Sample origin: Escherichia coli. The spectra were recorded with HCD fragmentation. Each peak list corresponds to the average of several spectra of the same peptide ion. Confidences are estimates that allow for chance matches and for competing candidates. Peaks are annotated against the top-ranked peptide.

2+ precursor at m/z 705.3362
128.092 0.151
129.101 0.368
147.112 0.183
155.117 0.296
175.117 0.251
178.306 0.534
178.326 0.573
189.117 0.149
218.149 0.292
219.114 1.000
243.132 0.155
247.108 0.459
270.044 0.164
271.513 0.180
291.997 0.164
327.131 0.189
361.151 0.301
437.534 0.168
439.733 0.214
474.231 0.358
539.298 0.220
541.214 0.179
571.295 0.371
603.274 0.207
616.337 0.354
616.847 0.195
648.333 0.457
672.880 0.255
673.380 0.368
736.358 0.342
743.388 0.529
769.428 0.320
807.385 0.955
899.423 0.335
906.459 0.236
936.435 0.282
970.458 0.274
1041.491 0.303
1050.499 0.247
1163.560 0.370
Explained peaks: 147.112 (y1 +K), 807.385 (y7), 936.435 (y8 +E), 1163.560 (y10 +NL), 247.108 (b2 +M(ox)V), 361.151 (b3 +N), 474.231 (b4 +L), 603.274 (b5 +E), 129.101 (y1-18), 743.388 (y7-64), 219.114 (a2)
Sequence: M(ox)VNLEPDM(ox)TISK
How sure: 0.90